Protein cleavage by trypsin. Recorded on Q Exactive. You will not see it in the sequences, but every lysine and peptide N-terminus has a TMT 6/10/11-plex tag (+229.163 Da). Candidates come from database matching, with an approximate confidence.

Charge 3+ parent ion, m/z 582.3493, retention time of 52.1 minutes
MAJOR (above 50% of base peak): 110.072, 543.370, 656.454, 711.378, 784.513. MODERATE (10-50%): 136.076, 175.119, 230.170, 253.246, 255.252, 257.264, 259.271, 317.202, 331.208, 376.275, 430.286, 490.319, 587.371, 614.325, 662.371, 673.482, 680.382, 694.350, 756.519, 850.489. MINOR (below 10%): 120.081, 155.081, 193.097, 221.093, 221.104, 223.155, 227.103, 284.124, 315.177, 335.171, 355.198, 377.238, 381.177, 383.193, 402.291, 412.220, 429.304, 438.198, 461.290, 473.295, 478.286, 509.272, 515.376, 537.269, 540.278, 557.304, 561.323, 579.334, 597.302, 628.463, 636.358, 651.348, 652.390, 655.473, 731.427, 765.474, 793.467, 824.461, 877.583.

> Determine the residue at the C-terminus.
Residue: arginine (R).

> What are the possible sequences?
SILIQHIPGPEGVR
Confidence: 99%
Lower-ranked matches: nothing close

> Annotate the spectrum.
110.072 H immonium, 155.081 int PG, 175.119 y1+, 227.103 int PE, 230.170 whole tag, 284.124 int GPE, 317.202 b1+, 331.208 y3+, 381.177 int PGPE, 383.193 int PEGV, 402.291 a2+, 430.286 b2+, 438.198 int PGPEG, 461.290 b6++, 515.376 a3+, 537.269 int PGPEGV, 540.278 y5-NH3+, 543.370 b3+, 557.304 y5+, 597.302 y6-NH3+, 614.325 y6+, 628.463 a4+, 656.454 b4+, 694.350 y7-NH3+, 711.378 y7+, 756.519 a5+, 784.513 b5+, 824.461 y8+
Probable co-eluting peptide: FTTTIGYGSPNK [z=3] - 376.275 y1+, 478.286 b2+, 490.319 y2+, 579.334 b3+, 587.371 y3+, 680.382 b4+, 731.427 y5+, 793.467 b5+, 850.489 b6+